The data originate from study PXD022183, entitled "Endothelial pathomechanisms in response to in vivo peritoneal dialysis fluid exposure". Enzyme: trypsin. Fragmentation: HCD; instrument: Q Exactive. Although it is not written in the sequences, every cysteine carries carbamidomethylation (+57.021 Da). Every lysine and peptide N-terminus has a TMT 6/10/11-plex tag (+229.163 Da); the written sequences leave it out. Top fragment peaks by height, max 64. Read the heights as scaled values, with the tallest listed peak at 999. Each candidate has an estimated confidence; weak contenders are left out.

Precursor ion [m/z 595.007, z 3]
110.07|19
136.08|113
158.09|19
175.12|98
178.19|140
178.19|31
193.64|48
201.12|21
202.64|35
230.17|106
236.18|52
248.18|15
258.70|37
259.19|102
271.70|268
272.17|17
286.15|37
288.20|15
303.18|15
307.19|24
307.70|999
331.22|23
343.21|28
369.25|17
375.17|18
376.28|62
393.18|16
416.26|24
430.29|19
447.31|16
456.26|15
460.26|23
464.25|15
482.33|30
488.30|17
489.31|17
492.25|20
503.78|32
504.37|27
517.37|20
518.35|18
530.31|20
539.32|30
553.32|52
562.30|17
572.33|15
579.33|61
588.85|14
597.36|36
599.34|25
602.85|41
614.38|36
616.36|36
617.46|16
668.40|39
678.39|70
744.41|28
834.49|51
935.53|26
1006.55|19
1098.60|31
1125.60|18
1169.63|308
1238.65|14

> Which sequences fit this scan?
#1 RLN(deam)AYTGVVYLQR, 99%

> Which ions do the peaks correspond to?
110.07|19 [?]
136.08|113 [Imm-Y]
158.09|19 [y1-NH3]
175.12|98 [y1]
178.19|140 [?]
178.19|31 [?]
193.64|48 [b1 2+]
201.12|21 [?]
202.64|35 [?]
230.17|106 [tag ion]
236.18|52 [?]
248.18|15 [?]
258.70|37 [?]
259.19|102 [?]
271.70|268 [?]
272.17|17 [?]
286.15|37 [y2-NH3]
288.20|15 [?]
303.18|15 [y2]
307.19|24 [?]
307.70|999 [b3 2+]
331.22|23 [?]
343.21|28 [b4 2+]
369.25|17 [?]
375.17|18 [?]
376.28|62 [?]
393.18|16 [internal-AYTG]
416.26|24 [y3]
430.29|19 [?]
447.31|16 [?]
456.26|15 [?]
460.26|23 [?]
464.25|15 [?]
482.33|30 [b2-NH3]
488.30|17 [?]
489.31|17 [?]
492.25|20 [?]
503.78|32 [b7 2+]
504.37|27 [?]
517.37|20 [?]
518.35|18 [?]
530.31|20 [?]
539.32|30 [?]
553.32|52 [b8 2+]
562.30|17 [y4-NH3]
572.33|15 [?]
579.33|61 [y4]
588.85|14 [?]
597.36|36 [b3-NH3]
599.34|25 [?]
602.85|41 [b9 2+]
614.38|36 [b3]
616.36|36 [?]
617.46|16 [?]
668.40|39 [b4-NH3]
678.39|70 [y5]
744.41|28 [?]
834.49|51 [y7]
935.53|26 [y8]
1006.55|19 [b7]
1098.60|31 [y9]
1125.60|18 [?]
1169.63|308 [y10]
1238.65|14 [?]

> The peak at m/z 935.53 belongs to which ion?
The annotation at m/z 935.53 is y8, which stands for the last 8 residues (TGVVYLQR), charge 1+.

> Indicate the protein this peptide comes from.
Fibulin-2 (FBLN2, P98095), residues 1134 to 1146.

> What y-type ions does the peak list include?
y1, y2, y3, y4, y5, y7, y8, y9 and y10.

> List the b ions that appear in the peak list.
b1, b3, b4, b7, b8 and b9.